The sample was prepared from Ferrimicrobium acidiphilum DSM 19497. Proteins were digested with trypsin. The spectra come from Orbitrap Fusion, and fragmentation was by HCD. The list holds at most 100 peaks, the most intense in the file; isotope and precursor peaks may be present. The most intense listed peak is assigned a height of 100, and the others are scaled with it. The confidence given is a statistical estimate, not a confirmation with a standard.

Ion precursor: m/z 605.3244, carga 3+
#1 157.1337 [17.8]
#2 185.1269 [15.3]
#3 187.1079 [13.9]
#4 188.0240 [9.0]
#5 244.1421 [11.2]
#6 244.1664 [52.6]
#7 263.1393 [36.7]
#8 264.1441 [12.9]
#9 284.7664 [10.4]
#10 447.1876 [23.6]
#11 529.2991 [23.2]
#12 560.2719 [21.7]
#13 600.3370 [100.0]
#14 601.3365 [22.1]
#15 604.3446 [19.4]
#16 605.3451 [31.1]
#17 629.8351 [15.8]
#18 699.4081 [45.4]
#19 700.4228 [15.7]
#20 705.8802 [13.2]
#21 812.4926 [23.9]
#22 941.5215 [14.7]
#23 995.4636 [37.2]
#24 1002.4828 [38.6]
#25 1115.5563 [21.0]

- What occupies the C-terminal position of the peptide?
  K (lysine).

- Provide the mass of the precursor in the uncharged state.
  Subtract 1.00728 from the m/z and multiply the result by 3: 1812.951 Da.

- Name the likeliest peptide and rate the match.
  AILEEPGYELVAAVDPK, 99%

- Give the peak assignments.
  y2 +PK (244.17), y5 +AVD (529.30), y6 +A (600.34), y7 +V (699.41), y8 +L (812.49), y9 +E (941.52), y12 2+ +PGY (629.84), b2 +AI (185.13), b9 (1002.48), b10 +L (1115.56), a2 (157.13), EPGY internal (447.19), PGYEL internal (560.27), y6 13C (601.34)

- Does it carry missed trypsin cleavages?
  None were missed.

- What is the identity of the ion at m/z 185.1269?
  The identity of the m/z 185.1269 peak is b2: the first 2 residues (AI), charge 1+.

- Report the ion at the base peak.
  For m/z 600.3370, the assignment is y6: the last 6 residues (AAVDPK), charge 1+.